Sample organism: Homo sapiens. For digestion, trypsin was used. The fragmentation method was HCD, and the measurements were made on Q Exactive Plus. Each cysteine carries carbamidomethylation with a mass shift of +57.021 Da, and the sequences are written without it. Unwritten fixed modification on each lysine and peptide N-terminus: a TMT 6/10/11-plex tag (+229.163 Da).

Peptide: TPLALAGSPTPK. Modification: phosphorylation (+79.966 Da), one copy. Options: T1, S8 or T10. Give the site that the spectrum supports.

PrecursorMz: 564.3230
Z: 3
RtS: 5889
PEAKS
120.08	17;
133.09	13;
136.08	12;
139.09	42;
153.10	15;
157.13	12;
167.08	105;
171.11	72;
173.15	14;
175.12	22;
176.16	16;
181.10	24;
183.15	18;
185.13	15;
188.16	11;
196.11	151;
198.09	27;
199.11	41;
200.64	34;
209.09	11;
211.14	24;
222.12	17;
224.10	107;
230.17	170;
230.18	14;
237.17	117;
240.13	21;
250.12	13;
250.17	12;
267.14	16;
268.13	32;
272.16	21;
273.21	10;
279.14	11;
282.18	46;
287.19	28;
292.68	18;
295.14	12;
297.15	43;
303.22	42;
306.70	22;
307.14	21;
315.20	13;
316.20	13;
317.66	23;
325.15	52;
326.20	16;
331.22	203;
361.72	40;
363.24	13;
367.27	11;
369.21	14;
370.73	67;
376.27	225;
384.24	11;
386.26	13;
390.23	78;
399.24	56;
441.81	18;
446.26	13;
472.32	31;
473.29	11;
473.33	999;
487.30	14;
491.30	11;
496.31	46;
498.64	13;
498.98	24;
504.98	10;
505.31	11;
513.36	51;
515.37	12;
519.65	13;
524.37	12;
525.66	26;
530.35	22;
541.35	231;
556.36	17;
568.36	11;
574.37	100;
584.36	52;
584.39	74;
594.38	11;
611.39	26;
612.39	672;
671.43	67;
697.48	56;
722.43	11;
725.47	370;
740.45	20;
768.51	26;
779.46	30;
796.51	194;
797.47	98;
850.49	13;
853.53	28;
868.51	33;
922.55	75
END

The residue carrying it is S8: TPLALAGS[Phospho]PTPK. When tested against y3 at 574.37 and y4 at 671.43, the placement at S8 holds and the placement at T10 does not. Compatible with b3 at 541.35, b4 at 612.39 and b5 at 725.47: S8. Not compatible: T1.

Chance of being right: 99%
Peaks accounted for:
376.27  y1
473.33  y2
237.17  y2(2+)
574.37  y3
671.43  y4
331.22  b1
541.35  b3
612.39  b4
725.47  b5
796.51  b6
853.53  b7
556.36  y3-18
740.45  y5-98
370.73  y5-98(2+)
797.47  y6-98
399.24  y6-98(2+)
868.51  y7-98
491.30  y8-98(2+)
594.38  b4-18
922.55  b8-98
303.22  a1
513.36  a3
584.39  a4
697.48  a5
768.51  a6
157.13  int. LA-28
171.11  int. PT-28
181.10  int. PT-18
183.15  int. PL-28
185.13  int. LA
199.11  int. PT
211.14  int. PL
282.18  int. PLA
230.17  intact tag